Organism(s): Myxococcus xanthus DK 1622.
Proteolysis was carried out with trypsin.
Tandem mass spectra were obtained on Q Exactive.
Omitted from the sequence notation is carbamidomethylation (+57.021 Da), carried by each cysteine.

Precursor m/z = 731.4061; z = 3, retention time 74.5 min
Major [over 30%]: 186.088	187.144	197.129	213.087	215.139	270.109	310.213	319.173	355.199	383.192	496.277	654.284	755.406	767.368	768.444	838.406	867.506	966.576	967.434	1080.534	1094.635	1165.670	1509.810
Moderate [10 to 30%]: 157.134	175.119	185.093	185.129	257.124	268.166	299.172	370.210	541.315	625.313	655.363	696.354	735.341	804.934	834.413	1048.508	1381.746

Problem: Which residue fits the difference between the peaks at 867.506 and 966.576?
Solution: The residue matching the gap of 99.070 is valine (V), residue mass 99.068.

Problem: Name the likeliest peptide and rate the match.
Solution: LTLANAVGASEAGAVVLNHASVK, probability 99%

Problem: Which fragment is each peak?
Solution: [(157.13, "internal LA-28"), (185.13, "internal LA"), (186.09, "internal AN"), (187.14, "a2"), (197.13, "b2-18"), (215.14, "b2"), (257.12, "internal ANA"), (299.17, "internal LAN"), (310.21, "b3-18"), (319.17, "y6-18(2+)"), (370.21, "internal LANA"), (496.28, "b5-17"), (541.32, "y5"), (755.41, "y16(2+)"), (768.44, "y7"), (804.93, "y17(2+)"), (867.51, "y8"), (966.58, "y9"), (1094.64, "y11"), (1165.67, "y12"), (1381.75, "y14"), (1509.81, "y16")]

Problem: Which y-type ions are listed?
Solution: y5, y7, y8, y9, y11, y12, y14, y16 and y17.